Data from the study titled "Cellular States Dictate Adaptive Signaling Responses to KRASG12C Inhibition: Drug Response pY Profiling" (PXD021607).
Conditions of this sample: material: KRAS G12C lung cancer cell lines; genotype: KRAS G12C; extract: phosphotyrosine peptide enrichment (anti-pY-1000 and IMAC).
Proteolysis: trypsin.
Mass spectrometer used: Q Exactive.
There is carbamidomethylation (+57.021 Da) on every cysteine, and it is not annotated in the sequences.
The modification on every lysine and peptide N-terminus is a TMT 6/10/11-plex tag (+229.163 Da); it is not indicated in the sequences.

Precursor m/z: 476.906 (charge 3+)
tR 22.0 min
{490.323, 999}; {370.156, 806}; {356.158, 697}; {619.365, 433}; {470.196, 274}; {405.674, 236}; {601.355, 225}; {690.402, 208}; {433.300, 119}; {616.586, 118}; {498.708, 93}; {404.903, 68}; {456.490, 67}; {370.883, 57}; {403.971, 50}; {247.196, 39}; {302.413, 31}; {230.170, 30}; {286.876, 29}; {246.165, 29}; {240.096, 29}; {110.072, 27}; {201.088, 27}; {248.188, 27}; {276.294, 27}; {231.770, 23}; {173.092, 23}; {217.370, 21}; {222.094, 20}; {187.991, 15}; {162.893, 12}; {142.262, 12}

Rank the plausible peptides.
#1 EY(ph)HAEGGK, very likely, 90%

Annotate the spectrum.
  490.32 y3
  370.16 b3²⁺
  619.37 y4
  470.20 b5²⁺
  405.67 b4²⁺
  601.36 y4-H2O
  690.40 y5
  433.30 y2
  498.71 b6²⁺
  230.17 whole tag
  110.07 immonium H
  201.09 int(AE)
  173.09 int(AE-CO)

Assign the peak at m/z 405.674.
The ion at m/z 405.674 is b4²⁺, corresponding to the first 4 residues (EYHA), charge 2+.

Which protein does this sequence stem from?
Epidermal growth factor receptor (EGFR, P00533), residues 868 to 875.

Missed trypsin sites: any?
No, none.